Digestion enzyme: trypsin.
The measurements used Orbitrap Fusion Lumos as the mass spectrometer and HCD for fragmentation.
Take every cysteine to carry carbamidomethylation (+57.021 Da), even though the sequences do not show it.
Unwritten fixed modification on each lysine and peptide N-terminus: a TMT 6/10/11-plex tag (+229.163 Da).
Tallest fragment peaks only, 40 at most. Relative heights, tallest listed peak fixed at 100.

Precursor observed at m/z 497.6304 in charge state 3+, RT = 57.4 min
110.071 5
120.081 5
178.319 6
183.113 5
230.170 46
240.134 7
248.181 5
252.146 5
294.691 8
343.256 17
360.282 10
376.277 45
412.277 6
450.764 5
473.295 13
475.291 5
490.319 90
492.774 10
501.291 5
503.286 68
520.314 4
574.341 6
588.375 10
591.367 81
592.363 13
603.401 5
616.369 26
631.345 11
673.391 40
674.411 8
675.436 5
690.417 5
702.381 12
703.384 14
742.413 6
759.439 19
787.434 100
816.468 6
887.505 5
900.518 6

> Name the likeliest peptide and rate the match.
1. LCIGNITNK (prob. 0.99)

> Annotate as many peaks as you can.
230.170: cleaved tag
343.256: b1
376.277: y1
473.295: y2-NH3
475.291: a2
490.319: y2
503.286: b2
574.341: y3-NH3
588.375: a3
591.367: y3
616.369: b3
673.391: b4
759.439: a5
787.434: b5
900.518: b6

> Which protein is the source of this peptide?
Adaptin ear-binding coat-associated protein 1 (NECAP1, Q8NC96), residues 161 to 169.

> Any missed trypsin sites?
No, none.